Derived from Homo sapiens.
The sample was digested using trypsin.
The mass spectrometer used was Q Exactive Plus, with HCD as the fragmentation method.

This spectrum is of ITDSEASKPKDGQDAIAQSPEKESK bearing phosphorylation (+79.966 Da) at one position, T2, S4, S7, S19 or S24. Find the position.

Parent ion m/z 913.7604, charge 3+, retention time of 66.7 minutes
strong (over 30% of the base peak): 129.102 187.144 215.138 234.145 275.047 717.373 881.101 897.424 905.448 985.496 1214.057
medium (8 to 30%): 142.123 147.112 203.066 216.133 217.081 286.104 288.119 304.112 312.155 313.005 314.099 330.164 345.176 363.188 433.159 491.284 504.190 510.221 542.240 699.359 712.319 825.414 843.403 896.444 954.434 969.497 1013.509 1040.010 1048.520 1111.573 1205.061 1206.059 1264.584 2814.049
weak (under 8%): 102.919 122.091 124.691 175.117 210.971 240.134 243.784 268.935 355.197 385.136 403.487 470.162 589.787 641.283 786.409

site: S19 | peptide: ITDSEASKPKDGQDAIAQS[Phospho]PEKESK. On the basis of y2 at 234.145, y4 at 491.284 and y6 at 717.373, the site that fits is S19, not S24. Checked against y9++ at 542.240 and y17++ at 954.434: S19 fits, no fit for S7. The modification must be on S19, not on S4, to fit y9++ at 542.240 and y17++ at 954.434.

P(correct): 0.99
Fragment annotation: 129.102: y1-H2O; 147.112: y1; 187.144: a2; 203.066: int(DS); 215.138: b2; 216.133: y2-H2O; 217.081: int(TD); 234.145: y2; 286.104: int(TDS-H2O); 288.119: int(SEA); 304.112: int(TDS); 312.155: b3-H2O; 330.164: b3; 345.176: y3-H2O; 355.197: int(PEK); 363.188: y3; 491.284: y4; 542.240: y9++; 589.787: y10-H2O++; 641.283: int(PKDGQD); 699.359: y6-H2O; 717.373: y6; 786.409: y7-H3PO4; 881.101: prec-H3PO4+++; 905.448: y17-H3PO4++; 954.434: y17++; 969.497: y18-H3PO4++; 985.496: y9-H3PO4; 1048.520: y20-H3PO4++; 1264.584: y24-H3PO4++